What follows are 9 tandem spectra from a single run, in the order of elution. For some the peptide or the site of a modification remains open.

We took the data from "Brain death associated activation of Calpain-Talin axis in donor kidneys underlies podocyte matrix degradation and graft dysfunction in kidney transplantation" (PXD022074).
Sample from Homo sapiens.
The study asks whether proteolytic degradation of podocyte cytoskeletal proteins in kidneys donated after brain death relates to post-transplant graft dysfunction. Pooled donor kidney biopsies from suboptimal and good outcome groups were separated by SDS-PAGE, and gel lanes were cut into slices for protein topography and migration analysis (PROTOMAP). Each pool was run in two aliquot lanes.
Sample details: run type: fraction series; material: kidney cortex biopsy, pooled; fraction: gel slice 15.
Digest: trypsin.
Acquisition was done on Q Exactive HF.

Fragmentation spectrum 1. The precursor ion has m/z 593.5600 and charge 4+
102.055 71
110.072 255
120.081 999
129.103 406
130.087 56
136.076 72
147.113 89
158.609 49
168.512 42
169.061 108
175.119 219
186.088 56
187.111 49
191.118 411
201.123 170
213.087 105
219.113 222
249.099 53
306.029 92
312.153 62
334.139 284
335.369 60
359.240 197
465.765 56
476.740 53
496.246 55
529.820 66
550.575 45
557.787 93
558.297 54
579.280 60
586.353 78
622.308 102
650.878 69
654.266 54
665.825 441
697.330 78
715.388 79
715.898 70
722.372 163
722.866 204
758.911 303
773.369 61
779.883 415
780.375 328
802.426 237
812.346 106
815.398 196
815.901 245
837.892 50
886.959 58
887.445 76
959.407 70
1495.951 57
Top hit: VEHQC(cam)LSSEELKQRFPNIR isolated at M+1
Assignment confidence: 99%
Alternative assignments: n/a
Chemical formula: C101H164N32O32S | Cleavages seen: 9 of 18 | Organism: Homo sapiens | Observed mass: 2370.211 Da (M+1 peak)
Fragment assignments:
175.12	y1
465.77	y7²⁺
529.82	y8²⁺
586.35	y9²⁺
650.88	y10²⁺
715.39	y11²⁺
758.91	y12²⁺
802.43	y13²⁺
654.27	b5
201.12	a2
102.06	imm E
110.07	imm H
120.08	imm F

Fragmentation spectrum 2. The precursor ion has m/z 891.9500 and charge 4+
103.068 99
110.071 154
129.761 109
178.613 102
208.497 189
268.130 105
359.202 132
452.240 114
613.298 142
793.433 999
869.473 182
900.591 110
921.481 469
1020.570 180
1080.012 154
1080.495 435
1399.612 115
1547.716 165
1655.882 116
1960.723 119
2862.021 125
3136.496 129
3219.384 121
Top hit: HSQSYTLSEGSQQLPKGDSQPSTVVQPLSHPSR isolated at M+2
Assignment confidence: 45%
Alternative assignments: n/a
Observed mass: 3563.771 Da (M+2 peak)
Fragment assignments:
359.20	y3
793.43	y7
921.48	y8
1020.57	y9
1080.01	b20²⁺
452.24	y8-H2O²⁺
613.30	PKGDSQ internal
110.07	imm H

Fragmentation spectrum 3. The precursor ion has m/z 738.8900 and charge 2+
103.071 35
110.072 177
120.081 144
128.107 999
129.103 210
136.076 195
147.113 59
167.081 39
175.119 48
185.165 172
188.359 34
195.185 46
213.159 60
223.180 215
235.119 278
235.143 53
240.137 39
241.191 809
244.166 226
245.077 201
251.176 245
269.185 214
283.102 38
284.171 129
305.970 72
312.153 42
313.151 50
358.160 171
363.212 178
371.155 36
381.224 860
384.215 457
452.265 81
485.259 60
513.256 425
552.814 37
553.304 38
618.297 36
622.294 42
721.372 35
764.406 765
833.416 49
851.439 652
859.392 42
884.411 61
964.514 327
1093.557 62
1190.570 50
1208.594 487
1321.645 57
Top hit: (ac)-LLDELSPNTAPHK
Assignment confidence: 85%
Alternative assignments: n/a
Chemical formula: C65H105N17O22 | Cleavages seen: 10 of 12 | Organism: Homo sapiens | Observed mass: 1475.765 Da
Fragment assignments:
147.11	y1
284.17	y2
381.22	y3
452.27	y4
553.30	y5
764.41	y7
851.44	y8
964.51	y9
1093.56	y10
1208.59	y11
269.19	b2
384.22	b3
513.26	b4
129.10	y1-H2O
363.21	y3-H2O
833.42	y8-H2O
1190.57	y11-H2O
251.18	b2-H2O
128.11	a1
241.19	a2
485.26	a4
235.12	PH internal
245.08	DE internal
313.15	PNT internal
358.16	LDE internal
618.30	PNTAPH internal
110.07	imm H

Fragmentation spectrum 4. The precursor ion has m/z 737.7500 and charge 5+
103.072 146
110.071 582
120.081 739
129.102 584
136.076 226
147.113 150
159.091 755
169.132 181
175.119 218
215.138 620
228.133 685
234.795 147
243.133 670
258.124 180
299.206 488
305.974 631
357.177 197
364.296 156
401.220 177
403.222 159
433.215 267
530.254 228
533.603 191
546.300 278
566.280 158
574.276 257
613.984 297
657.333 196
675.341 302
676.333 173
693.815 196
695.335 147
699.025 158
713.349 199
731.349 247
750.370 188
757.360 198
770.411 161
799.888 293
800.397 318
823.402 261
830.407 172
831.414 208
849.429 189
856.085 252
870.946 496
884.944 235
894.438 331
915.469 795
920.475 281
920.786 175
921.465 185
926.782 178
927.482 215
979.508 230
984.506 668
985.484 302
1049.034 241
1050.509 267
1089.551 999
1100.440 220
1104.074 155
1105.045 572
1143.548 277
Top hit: LGTSDGGEGGPGDVQAWMEAAVVIHKGSDESEGERR isolated at M+1
Assignment confidence: 85%
Alternative assignments: n/a
Chemical formula: C152H239N47O58S | Cleavages seen: 10 of 35 | Organism: Homo sapiens | Observed mass: 3683.714 Da (M+1 peak)
Fragment assignments:
175.12	y1
693.82	y12²⁺
750.37	y13²⁺
799.89	y14²⁺
533.60	y14³⁺
849.43	y15²⁺
884.94	y16²⁺
920.48	y17²⁺
613.98	y17³⁺
1050.51	y19²⁺
1143.55	y20²⁺
1100.44	b13
110.07	imm H
159.09	imm W
800.40	y14²⁺+i

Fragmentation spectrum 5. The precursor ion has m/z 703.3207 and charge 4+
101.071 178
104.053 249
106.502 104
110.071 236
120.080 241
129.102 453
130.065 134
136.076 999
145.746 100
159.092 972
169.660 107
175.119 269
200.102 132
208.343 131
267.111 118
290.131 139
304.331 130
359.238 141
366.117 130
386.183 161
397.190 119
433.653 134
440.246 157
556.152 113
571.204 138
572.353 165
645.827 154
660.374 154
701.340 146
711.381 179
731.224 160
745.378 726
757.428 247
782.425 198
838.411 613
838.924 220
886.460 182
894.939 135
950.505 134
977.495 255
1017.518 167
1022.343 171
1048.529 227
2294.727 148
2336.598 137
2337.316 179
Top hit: (ac)-MMHEC(cam)YQIWAQLEHEAGTQLHR
Assignment confidence: 35%
Alternative assignments: n/a
Observed mass: 2809.254 Da
Fragment assignments:
175.12	y1
711.38	y6
782.43	y7
1048.53	y9
645.83	y11²⁺
745.38	y13²⁺
838.41	y14²⁺
894.94	y15²⁺
571.20	b4
731.22	b5
366.12	b5²⁺
1022.34	b7
701.34	y12-NH3²⁺
886.46	y15-NH3²⁺
200.10	AQ internal
101.07	imm Q
104.05	imm M
110.07	imm H
136.08	imm Y
159.09	imm W

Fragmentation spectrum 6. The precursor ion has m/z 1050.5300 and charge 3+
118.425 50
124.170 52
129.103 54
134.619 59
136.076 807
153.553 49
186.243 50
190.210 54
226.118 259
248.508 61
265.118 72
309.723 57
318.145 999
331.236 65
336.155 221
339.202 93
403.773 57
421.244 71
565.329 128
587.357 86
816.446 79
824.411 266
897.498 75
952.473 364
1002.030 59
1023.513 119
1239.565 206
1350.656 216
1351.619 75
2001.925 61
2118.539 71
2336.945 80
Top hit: ATYLPQLTTEKVGSFC(cam)LSEAGAGSDSFALK isolated at M+1
Assignment confidence: 90%
Alternative assignments: n/a
Chemical formula: C139H218N34O47S | Cleavages seen: 8 of 29 | Organism: Homo sapiens | Observed mass: 3148.568 Da (M+1 peak)
Fragment assignments:
331.24	y3
565.33	y5
824.41	y8
952.47	y10
1023.51	y11
1239.57	y13
1350.66	y26²⁺
336.16	b3
129.10	y1-H2O
318.15	b3-H2O
226.12	PQ internal
265.12	TY internal
339.20	LPQ internal
136.08	imm Y

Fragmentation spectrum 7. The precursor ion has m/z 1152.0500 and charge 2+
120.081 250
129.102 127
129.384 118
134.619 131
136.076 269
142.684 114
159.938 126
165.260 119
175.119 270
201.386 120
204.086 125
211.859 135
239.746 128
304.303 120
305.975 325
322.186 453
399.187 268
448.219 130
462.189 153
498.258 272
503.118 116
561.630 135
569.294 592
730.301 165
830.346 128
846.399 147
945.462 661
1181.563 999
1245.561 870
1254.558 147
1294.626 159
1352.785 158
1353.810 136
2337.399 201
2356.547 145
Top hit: (ac)-LEGGVAYNVIPATM(ox)SASFDFR
Assignment confidence: 40%
Alternative assignments: n/a
Observed mass: 2302.085 Da
Fragment assignments:
175.12	y1
322.19	y2
1245.56	y11
399.19	b4
498.26	b5
569.29	b6
846.40	b8
945.46	b9
1181.56	y11-CH4SO
448.22	VAYN internal
120.08	imm F
136.08	imm Y

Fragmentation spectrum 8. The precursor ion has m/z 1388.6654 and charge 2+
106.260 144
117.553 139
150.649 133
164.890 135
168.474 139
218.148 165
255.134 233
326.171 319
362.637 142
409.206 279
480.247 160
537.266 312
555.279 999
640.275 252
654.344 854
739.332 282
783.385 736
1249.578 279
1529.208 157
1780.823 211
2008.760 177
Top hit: (+26)-IDATQVEVNPFGETPEGQVVC(cam)FDAK
Assignment confidence: 40%
Alternative assignments: n/a
Observed mass: 2775.316 Da
Fragment assignments:
218.15	y2
480.25	y4
640.28	y5
739.33	y6
1249.58	y11
1780.82	y16
255.13	b2
326.17	b3
555.28	b5
654.34	b6
783.39	b7
409.21	b4-H2O
537.27	b5-H2O

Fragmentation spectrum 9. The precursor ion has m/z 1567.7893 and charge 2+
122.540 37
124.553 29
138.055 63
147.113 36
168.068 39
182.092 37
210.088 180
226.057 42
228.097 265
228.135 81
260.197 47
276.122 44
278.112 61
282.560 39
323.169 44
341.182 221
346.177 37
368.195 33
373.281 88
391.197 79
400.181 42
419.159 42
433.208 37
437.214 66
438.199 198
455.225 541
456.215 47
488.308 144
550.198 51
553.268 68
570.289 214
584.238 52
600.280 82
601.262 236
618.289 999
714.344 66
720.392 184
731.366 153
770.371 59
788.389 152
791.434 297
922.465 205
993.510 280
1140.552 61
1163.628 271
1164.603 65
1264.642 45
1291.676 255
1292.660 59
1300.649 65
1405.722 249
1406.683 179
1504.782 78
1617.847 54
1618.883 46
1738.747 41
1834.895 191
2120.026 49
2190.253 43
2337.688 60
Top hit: (ac)-ANLNYIGLDGNIGC(cam)LVNGAGLAMATMDIIK
Assignment confidence: 90%
Alternative assignments: n/a
Chemical formula: C135H224N36O43S3 | Cleavages seen: 20 of 29 | Organism: Homo sapiens | Observed mass: 3133.564 Da
Fragment assignments:
147.11	y1
260.20	y2
373.28	y3
488.31	y4
720.39	y6
791.43	y7
922.47	y8
993.51	y9
1163.63	y11
1291.68	y13
1405.72	y14
1504.78	y15
1617.85	y16
1834.90	y18
228.10	b2
341.18	b3
455.23	b4
618.29	b5
731.37	b6
788.39	b7
1300.65	b12
210.09	b2-H2O
323.17	b3-H2O
437.21	b4-H2O
438.20	b4-NH3
600.28	b5-H2O
601.26	b5-NH3
714.34	b6-NH3
770.37	b7-H2O
228.14	NL internal
278.11	NY internal
391.20	LNY internal
400.18	LDGN internal
419.16	ATMD internal